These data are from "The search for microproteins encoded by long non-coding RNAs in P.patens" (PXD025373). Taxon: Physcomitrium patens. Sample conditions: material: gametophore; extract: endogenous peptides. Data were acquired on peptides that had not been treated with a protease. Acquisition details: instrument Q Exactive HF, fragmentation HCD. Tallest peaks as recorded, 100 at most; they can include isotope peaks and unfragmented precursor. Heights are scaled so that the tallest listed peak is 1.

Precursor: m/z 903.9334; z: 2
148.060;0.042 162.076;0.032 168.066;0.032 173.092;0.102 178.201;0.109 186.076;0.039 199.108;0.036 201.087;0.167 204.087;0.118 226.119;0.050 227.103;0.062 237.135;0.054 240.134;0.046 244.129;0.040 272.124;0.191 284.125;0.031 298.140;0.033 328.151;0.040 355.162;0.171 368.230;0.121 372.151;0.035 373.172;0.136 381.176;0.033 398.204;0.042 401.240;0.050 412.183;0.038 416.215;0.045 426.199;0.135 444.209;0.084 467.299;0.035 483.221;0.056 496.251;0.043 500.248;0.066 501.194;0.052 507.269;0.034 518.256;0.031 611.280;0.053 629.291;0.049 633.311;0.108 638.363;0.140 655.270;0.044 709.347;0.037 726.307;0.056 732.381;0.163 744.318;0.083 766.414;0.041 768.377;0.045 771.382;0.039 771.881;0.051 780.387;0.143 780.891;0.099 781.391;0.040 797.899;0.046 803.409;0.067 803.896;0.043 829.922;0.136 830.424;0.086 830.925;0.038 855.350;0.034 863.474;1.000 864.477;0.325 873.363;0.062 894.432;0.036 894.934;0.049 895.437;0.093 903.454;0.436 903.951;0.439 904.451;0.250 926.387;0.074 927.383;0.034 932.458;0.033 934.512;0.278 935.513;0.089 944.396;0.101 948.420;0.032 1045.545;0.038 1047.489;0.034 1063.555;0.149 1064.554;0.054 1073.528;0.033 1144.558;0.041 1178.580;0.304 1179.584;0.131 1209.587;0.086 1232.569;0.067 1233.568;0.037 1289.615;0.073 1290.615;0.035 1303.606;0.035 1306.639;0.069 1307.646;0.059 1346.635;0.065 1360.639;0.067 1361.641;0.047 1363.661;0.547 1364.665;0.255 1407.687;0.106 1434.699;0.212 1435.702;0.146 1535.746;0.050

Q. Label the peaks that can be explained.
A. 863.474 y8; 1363.661 y13; 864.477 y8 M+1; 1178.580 y11; 934.512 y9; 1364.665 y13 M+1; 1434.699 y14; 272.124 b3; 355.162 b4-H2O; 201.087 b2; 1063.555 y10; 1435.702 y14 M+1; 638.363 y6; 373.172 b4; 426.199 b5-H2O; 1179.584 y11 M+1; 368.230 y3; 633.311 internal PQGNVH; 173.092 a2; 944.396 b10; 895.437 precursor-H2O++ M+1; 935.513 y9 M+1; 444.209 b5; 744.318 b8; 926.387 b10-H2O; 1289.615 y12-NH3; 1306.639 y12; 1346.635 y13-NH3; 873.363 b9; 1307.646 y12 M+1; 726.307 b8-H2O; 483.221 b6-H2O; 237.135 internal VH; 1064.554 y10 M+1; 611.280 b7-H2O; 1535.746 y15; 226.119 internal PQ; 629.291 b7; 894.934 precursor-H2O++; 768.377 y15++; 416.215 a5; 496.251 internal PQGNV; 803.896 y16++; 766.414 y7; 244.129 a3; 1045.545 y10-H2O; 709.347 y14-NH3++; 1290.615 y12-NH3 M+1; 467.299 y4; 372.151 internal AGQD; 855.350 b9-H2O; 927.383 b10-H2O M+1; 298.140 internal EAP

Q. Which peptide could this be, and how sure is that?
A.
* AEATAGQDEAPQGNVHVL, 0.99

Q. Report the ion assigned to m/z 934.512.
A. The peak at m/z 934.512 is y9: the last 9 residues (APQGNVHVL), charge 1+.